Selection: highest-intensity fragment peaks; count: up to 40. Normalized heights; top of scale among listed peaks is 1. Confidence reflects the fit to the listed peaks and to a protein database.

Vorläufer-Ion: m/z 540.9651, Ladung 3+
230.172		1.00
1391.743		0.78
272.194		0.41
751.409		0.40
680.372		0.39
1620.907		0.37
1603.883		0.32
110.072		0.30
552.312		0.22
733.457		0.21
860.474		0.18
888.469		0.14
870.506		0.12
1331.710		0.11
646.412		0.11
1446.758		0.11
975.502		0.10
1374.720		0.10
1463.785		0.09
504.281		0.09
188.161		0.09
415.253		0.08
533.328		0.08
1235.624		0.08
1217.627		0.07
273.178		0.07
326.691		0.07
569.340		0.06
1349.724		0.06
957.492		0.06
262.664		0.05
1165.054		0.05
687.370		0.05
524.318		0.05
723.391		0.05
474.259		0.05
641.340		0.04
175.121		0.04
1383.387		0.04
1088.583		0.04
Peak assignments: 175.121 y1 | 504.281 y4 | 860.474 b8 | 1446.758 b13
Proposed peptides:
#1 LRFADGSIRTSELR (30%)
Neutral mass: 1619.873 Da

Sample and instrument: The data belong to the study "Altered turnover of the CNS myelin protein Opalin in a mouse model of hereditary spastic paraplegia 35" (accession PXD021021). The sample is from Mus musculus. Sample conditions: material: brain myelin; mixed conditions: wild type and FA2H knockout at 6, 13 and 17 months. The sample was digested using trypsin. Measured on LTQ Orbitrap Velos. The peak lists were processed by MaxQuant, which moves fragments of known charge to their 1+ m/z.